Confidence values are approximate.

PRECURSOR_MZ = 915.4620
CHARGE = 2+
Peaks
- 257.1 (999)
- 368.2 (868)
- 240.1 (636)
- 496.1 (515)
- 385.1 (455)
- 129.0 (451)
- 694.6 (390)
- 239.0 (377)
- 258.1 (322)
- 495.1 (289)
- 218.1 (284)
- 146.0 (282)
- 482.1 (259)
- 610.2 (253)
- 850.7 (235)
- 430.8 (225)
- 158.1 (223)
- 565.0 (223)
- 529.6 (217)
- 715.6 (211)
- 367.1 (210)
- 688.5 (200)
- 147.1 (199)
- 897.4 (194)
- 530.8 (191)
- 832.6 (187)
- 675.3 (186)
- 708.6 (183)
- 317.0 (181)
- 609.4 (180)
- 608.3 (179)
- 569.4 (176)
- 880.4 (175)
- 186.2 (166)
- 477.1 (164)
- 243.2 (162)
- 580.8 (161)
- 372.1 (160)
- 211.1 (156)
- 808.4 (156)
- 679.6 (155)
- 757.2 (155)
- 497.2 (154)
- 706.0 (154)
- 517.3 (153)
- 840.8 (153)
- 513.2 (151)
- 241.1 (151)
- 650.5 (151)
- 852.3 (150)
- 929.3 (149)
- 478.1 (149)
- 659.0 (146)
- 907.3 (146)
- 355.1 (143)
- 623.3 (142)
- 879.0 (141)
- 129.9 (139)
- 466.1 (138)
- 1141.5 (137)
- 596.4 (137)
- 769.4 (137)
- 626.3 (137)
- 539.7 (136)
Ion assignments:
y2 218.1
y3 317.0
b2 257.1
b3 385.1
b4 513.2
b5 626.3
y1-H2O 129.0
b2-H2O 239.0
b2-NH3 240.1
b3-H2O 367.1
b3-NH3 368.2
b4-NH3 496.1
b5-H2O 608.3
b5-NH3 609.4
b7-NH3 852.3
b4-NH3 isotope 497.2
Peptide matches: {"QQQQIENQQQM[Oxidation]LVAK": "99%"}
Modifications: oxidation on M11
Molecular formula: C75H128N24O27S
Matched intensity: 40%
Source protein: Apoptosis-stimulating of p53 protein 1 (Ppp1r13b, Q62415)
Organism: Mus musculus
Neutral mass: 1828.909 Da

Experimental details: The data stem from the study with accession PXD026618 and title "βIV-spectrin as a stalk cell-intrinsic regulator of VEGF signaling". The sample under study is from Mus musculus. Experimental condition: material: endothelial cells. Acquisition was done on Orbitrap Fusion Lumos. Low-resolution MS/MS; allow 0.5 m/z on fragment masses.